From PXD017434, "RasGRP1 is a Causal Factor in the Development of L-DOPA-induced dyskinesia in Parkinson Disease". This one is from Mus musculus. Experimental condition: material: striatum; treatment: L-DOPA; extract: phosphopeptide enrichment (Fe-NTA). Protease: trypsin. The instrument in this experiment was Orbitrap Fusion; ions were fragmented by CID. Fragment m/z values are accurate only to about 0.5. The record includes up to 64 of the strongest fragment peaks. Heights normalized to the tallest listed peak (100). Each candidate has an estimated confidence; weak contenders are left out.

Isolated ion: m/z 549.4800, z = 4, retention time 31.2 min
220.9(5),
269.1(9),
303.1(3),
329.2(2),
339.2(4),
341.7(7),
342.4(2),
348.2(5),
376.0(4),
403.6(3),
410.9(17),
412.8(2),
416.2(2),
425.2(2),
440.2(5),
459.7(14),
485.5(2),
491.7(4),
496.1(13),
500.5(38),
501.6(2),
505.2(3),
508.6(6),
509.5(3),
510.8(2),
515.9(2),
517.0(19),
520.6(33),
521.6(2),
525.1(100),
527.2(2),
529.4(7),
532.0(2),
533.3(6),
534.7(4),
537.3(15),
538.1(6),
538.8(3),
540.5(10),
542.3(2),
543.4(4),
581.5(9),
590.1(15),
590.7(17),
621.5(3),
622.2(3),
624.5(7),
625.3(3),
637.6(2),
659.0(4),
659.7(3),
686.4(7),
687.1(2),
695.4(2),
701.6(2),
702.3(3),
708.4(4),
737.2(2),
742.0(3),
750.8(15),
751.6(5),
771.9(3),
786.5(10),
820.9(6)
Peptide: (+229.16)-VSEHS(+79.97)S(+79.97)PEEEASPHQR
Conf.: very likely
Not ruled out: (+229.16)-VS(+79.97)EHSS(+79.97)PEEEASPHQR (long shot)
Modified residues: a TMT 6/10/11-plex tag on the N-terminus, phosphorylation on S5 and phosphorylation on S6 | Theoretical neutral mass: 2193.8932 Da | Explained intensity: 42% | Bond coverage: 6 of 15 | Protein match: Protein phosphatase 1 regulatory subunit 1B (Ppp1r1b, Q60829) | Species: Mus musculus
Interpreted peaks under the best match:
220.9(5) n/a,
269.1(9) y4++,
303.1(3) y2,
329.2(2) n/a,
339.2(4) n/a,
341.7(7) n/a,
342.4(2) n/a,
348.2(5) n/a,
376.0(4) n/a,
403.6(3) n/a,
410.9(17) n/a,
412.8(2) n/a,
416.2(2) n/a,
425.2(2) n/a,
440.2(5) y3,
459.7(14) b6-H3PO4++,
485.5(2) n/a,
491.7(4) n/a,
496.1(13) n/a,
500.5(38) n/a,
501.6(2) n/a,
505.2(3) n/a,
508.6(6) n/a,
509.5(3) n/a,
510.8(2) n/a,
515.9(2) n/a,
517.0(19) n/a,
520.6(33) n/a,
521.6(2) n/a,
525.1(100) precursor-H3PO4++++,
527.2(2) n/a,
529.4(7) n/a,
532.0(2) n/a,
533.3(6) n/a,
534.7(4) n/a,
537.3(15) y4,
538.1(6) y4 13C,
538.8(3) n/a,
540.5(10) n/a,
542.3(2) n/a,
543.4(4) n/a,
581.5(9) y10-H2O++,
590.1(15) n/a,
590.7(17) y10++,
621.5(3) n/a,
622.2(3) n/a,
624.5(7) n/a,
625.3(3) n/a,
637.6(2) b9-H3PO4++,
659.0(4) n/a,
659.7(3) n/a,
686.4(7) n/a,
687.1(2) n/a,
695.4(2) y6,
701.6(2) n/a,
702.3(3) n/a,
708.4(4) n/a,
737.2(2) b11-H3PO4++,
742.0(3) n/a,
750.8(15) b10++,
751.6(5) n/a,
771.9(3) n/a,
786.5(10) b11++,
820.9(6) n/a